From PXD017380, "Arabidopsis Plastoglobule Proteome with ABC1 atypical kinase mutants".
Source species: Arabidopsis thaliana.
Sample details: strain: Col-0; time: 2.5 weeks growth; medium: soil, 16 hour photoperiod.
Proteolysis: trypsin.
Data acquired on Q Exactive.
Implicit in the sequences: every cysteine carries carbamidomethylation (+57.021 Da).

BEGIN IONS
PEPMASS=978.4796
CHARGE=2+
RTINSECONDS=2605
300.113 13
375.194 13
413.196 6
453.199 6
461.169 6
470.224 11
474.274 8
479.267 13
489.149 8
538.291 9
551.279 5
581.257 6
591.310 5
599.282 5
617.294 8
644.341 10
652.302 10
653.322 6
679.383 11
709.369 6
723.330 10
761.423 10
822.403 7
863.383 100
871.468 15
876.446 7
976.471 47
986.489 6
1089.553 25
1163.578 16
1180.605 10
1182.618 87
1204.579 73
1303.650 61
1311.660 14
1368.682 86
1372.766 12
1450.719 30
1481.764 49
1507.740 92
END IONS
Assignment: unidentified
Precursor neutral mass: 1954.945 Da
A peptide near this m/z would explain some peaks: IFNVLGEPVDNLGPVDTR (2+), giving 474.274 is b4+, 871.468 is y8+, 986.489 is y9+, 1182.618 is y11+, 1311.660 is y12+, 1368.682 is y13+, 1481.764 is y14+